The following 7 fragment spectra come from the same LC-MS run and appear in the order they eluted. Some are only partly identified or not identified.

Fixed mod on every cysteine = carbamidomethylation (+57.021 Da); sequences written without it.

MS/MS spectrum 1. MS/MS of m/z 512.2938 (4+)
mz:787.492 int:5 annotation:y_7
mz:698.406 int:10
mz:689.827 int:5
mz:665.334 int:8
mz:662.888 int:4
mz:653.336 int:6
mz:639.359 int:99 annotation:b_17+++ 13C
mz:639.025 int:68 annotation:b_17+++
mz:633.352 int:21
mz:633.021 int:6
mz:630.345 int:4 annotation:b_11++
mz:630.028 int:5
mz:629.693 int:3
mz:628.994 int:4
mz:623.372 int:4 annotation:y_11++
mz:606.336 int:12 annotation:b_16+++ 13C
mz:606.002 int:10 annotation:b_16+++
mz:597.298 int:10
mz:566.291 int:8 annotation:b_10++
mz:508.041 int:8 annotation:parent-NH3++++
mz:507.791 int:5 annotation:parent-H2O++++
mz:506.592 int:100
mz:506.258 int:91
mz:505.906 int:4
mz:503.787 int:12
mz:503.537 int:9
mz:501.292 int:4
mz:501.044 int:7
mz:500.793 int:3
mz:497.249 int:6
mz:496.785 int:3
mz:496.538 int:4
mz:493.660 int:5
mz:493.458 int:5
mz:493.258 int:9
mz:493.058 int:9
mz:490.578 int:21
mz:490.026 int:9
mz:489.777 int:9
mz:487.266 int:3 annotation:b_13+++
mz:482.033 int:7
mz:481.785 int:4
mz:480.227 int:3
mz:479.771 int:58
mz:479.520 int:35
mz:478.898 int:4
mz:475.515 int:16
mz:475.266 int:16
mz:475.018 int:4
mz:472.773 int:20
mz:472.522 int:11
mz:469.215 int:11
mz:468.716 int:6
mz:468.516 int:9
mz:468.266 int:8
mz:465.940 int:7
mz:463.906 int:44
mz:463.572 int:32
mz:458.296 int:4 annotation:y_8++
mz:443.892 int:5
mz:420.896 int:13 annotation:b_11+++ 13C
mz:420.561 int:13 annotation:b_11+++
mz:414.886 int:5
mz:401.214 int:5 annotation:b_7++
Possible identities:
  KKRSDADKSDKTVKDLVL - high
Chemical formula: C87H156N26O30
Monoisotopic mass: 2045.1481 Da
Precursor mass error: -1.0 ppm
Stretches of unproven order: K1-D7, K8-D10, T12-V13, K14-L16

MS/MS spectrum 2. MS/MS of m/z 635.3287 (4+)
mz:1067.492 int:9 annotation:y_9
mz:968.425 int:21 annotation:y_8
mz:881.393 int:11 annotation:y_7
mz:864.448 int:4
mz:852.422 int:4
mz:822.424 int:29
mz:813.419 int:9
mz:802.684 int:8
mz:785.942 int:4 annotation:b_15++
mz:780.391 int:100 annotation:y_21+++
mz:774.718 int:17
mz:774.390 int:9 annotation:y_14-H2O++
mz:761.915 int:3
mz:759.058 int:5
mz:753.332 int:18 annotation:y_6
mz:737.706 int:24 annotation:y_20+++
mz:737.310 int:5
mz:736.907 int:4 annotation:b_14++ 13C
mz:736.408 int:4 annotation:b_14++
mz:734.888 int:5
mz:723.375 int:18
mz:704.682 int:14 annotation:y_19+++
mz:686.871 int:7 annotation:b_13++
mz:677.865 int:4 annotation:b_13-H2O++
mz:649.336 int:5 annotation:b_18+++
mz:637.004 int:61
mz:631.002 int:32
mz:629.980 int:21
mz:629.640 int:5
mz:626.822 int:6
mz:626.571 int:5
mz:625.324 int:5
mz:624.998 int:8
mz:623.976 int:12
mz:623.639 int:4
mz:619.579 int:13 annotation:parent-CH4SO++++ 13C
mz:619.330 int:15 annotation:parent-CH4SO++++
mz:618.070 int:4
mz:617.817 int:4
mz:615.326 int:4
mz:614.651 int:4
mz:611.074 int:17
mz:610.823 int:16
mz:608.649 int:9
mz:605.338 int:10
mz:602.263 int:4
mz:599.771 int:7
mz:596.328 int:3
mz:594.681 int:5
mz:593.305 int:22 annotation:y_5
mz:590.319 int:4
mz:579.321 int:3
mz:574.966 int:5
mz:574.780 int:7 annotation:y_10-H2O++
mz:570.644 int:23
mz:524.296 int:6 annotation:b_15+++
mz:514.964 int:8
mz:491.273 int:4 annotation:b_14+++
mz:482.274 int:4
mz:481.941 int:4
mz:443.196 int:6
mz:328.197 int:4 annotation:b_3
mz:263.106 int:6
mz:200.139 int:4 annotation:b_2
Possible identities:
  AKQVGM(+15.99)VRSGDKVVVSQCPRTGY - high
Chemical formula: C106H180N34O34S2
Monoisotopic mass: 2537.2843 Da
Precursor mass error: +0.6 ppm
Stretches of unproven order: A1-K2, G5-V13, P19-Y23

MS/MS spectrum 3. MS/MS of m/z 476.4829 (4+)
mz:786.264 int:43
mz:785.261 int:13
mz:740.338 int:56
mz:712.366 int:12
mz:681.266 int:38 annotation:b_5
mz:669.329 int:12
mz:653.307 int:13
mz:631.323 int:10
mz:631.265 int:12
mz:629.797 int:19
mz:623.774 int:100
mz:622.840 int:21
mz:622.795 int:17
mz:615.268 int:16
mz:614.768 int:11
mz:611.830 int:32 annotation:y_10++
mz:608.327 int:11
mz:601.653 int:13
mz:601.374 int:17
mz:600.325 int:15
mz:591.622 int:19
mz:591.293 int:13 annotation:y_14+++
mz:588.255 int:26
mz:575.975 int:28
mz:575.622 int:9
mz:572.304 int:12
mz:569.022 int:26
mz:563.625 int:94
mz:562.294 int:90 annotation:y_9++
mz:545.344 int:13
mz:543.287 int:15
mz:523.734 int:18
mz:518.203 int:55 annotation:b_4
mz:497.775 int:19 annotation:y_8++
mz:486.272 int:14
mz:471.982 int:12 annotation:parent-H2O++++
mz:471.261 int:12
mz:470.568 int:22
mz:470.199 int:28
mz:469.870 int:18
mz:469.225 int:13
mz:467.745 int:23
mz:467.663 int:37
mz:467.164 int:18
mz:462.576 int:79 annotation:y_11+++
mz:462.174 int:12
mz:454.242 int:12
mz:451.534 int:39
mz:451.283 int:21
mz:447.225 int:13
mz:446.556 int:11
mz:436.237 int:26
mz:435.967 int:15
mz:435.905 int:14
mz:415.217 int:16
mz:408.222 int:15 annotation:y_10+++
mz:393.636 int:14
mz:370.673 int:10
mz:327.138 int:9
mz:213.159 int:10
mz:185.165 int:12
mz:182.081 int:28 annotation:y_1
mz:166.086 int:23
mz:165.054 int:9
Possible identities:
  MRDDYVEKDRSRGIY - high
Chemical formula: C80H127N25O27S
Monoisotopic mass: 1901.9054 Da
Precursor mass error: -1.5 ppm
Stretches of unproven order: R2-D4, K8-I14

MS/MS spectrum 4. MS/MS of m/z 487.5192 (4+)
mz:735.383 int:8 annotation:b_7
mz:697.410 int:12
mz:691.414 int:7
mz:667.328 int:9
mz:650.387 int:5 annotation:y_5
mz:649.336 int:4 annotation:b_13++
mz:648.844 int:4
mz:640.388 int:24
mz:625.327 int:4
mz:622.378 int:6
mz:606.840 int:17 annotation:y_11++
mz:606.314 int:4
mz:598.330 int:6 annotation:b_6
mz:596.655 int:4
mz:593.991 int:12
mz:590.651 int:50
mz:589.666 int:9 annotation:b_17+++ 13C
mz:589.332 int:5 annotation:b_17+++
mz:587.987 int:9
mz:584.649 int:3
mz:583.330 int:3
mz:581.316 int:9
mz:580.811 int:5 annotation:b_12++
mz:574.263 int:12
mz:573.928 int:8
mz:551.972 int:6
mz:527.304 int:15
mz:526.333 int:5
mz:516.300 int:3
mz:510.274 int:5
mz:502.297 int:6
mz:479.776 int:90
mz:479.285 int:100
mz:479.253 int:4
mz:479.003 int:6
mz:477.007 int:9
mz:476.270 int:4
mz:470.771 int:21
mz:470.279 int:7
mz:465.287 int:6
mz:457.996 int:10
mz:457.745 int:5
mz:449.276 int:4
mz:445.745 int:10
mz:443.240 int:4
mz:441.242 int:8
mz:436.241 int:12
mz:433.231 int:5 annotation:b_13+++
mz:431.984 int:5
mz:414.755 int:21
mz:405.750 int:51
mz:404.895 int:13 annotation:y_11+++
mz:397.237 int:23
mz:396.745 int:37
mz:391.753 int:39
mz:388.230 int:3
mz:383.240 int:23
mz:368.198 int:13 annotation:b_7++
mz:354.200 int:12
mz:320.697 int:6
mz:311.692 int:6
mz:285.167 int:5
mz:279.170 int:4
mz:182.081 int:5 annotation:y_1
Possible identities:
  AREIAGHPSVAAHLNKLY - high
Chemical formula: C87H139N27O24
Monoisotopic mass: 1946.0486 Da
Precursor mass error: -0.5 ppm
Stretches of unproven order: A1-G6, P8-A12, L14-L17

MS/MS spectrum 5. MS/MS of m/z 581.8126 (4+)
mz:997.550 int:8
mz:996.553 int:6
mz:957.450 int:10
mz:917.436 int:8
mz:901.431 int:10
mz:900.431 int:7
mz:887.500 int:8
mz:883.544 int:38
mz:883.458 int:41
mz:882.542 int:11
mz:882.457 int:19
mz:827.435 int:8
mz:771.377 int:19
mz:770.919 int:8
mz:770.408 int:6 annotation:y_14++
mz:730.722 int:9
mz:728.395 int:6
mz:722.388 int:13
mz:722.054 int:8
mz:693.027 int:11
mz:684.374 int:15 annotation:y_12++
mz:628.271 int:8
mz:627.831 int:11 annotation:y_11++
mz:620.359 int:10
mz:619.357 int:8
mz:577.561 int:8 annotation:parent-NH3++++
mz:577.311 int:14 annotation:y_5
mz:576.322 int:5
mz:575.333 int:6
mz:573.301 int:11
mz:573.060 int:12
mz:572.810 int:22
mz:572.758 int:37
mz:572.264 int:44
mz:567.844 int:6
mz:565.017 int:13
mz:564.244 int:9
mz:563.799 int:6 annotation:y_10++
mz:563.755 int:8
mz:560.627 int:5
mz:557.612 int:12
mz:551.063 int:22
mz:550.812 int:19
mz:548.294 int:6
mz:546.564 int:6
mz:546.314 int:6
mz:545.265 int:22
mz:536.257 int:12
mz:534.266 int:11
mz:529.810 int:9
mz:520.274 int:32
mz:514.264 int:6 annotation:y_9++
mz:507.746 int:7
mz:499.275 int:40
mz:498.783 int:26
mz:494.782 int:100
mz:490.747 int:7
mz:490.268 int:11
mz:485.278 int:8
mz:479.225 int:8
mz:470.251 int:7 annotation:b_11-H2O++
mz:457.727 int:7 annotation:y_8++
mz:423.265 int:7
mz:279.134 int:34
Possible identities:
  AAIKAGDSATALQVLAEHPRAAY - high
Chemical formula: C102H166N30O32
Monoisotopic mass: 2323.2284 Da
Precursor mass error: -3.1 ppm
Stretches of unproven order: A1-A9, T10-A11, A16-H18, P19-Y23

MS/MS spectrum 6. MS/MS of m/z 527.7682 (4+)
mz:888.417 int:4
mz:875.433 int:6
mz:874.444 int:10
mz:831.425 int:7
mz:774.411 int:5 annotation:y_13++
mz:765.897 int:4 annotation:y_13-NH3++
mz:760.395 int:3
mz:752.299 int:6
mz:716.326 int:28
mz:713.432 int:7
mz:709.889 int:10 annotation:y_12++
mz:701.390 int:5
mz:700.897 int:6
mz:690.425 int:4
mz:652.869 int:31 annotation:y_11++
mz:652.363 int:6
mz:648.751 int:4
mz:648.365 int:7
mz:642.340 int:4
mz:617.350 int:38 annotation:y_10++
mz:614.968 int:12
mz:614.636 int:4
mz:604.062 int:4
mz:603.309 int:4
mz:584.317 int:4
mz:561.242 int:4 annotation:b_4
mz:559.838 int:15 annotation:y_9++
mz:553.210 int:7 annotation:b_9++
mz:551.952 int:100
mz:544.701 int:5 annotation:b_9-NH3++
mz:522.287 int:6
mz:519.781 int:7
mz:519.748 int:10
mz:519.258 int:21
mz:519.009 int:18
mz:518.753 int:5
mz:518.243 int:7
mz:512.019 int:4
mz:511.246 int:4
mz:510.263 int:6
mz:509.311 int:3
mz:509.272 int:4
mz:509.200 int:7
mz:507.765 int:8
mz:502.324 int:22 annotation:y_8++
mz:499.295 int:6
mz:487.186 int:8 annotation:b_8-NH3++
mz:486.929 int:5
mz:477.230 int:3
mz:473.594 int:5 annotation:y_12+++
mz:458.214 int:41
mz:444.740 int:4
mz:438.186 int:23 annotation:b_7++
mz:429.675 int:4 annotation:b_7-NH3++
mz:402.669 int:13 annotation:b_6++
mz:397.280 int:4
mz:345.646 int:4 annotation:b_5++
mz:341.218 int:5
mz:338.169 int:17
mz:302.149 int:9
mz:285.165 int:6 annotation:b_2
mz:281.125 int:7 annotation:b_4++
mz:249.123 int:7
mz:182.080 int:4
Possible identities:
  RQEM(+15.99)ENADDIRLSVRLF - high
Chemical formula: C88H146N28O30S
Monoisotopic mass: 2107.0480 Da
Precursor mass error: -2.1 ppm
Stretches of unproven order: R1-Q2, E3-M4, I10-F17

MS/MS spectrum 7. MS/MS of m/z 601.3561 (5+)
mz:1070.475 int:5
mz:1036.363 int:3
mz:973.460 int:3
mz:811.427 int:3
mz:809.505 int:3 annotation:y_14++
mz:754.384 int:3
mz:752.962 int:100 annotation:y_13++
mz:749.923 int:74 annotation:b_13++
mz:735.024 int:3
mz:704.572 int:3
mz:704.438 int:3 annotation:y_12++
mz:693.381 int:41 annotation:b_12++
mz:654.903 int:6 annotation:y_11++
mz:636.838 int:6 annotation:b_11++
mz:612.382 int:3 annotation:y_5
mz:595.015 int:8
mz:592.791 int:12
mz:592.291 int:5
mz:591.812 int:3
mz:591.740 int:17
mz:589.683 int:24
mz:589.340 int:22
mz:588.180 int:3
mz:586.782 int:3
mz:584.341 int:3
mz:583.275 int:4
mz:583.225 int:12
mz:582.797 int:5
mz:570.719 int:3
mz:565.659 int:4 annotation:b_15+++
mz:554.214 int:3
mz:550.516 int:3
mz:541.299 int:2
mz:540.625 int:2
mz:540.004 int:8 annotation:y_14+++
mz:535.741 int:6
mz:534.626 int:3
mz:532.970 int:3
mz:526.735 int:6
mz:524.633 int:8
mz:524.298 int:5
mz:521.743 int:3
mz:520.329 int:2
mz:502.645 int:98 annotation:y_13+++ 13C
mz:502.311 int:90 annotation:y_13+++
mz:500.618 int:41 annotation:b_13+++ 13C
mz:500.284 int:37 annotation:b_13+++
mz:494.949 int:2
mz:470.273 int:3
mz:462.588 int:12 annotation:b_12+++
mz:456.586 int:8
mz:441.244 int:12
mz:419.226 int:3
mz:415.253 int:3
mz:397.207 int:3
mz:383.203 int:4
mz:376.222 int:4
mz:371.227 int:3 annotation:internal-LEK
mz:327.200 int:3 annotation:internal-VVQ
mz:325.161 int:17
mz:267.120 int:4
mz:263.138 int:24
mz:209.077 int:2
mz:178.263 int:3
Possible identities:
  ICEKRISGLQSLLPVLEKVVQVQRPL - low

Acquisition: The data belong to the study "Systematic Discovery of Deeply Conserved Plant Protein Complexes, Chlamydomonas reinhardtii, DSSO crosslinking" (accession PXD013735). The sample was sourced from Chlamydomonas reinhardtii. Co-fractionation and crosslinking mass spectrometry to discover conserved protein complexes in Chlamydomonas reinhardtii. A native cell extract was separated by size exclusion chromatography. Each fraction was crosslinked with DSSO and digested with trypsin or chymotrypsin, and each digest was run twice. Sample details: run type: fraction series; strain: UTEX 90; material: whole-cell native extract; treatment: DSSO crosslinking (0.5 mM, 1 hour); extract: size exclusion chromatography fraction of native extract; fraction: SEC fraction 19. The proteins had been digested by chymotrypsin. Spectra from Orbitrap Fusion Lumos, fragmentation method CID.